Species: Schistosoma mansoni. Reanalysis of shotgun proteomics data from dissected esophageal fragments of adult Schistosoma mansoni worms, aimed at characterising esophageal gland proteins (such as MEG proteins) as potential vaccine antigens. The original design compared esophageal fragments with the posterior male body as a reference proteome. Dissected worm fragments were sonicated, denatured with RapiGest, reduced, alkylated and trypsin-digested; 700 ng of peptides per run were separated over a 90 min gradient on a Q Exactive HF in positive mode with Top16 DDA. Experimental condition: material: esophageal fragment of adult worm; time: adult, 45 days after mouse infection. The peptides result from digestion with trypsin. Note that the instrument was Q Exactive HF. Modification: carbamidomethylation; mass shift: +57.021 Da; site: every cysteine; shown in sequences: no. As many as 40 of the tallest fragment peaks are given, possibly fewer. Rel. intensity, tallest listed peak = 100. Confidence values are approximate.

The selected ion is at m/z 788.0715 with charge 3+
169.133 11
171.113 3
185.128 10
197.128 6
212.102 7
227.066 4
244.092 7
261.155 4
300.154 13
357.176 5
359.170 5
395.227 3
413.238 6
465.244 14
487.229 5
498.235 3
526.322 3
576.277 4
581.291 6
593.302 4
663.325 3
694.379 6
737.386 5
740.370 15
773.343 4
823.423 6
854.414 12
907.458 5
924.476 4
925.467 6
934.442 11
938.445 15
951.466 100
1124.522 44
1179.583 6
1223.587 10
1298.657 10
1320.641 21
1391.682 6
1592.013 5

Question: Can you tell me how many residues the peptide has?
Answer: Length: 21 residues.

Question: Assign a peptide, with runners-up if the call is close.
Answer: {"LGELLNNSTLQDIPNFQGFNK": "99%"}

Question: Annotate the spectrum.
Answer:
mz,ion
171.113,b2
212.102,int(PN)
244.092,int(QD)
261.155,y2
300.154,b3
357.176,int(LQD)
359.170,int(PNF)
395.227,b4-H2O
413.238,b4
465.244,y4
487.229,int(PNFQ)
526.322,b5
576.277,y5-NH3
581.291,y10-H2O++
593.302,y5
737.386,b7-NH3
740.370,y6
823.423,b8-H2O
854.414,y7
924.476,b9-H2O
925.467,b9-NH3
934.442,y8-NH3
951.466,y8
1179.583,y10
1298.657,b12
Likely interfering peptide: ALAPVWDELGETFK/2 at m/z 788.41, with b2 185.128, y6 694.379, y8 938.445, y9 1124.522, y10 1223.587, y11 1320.641, y12 1391.682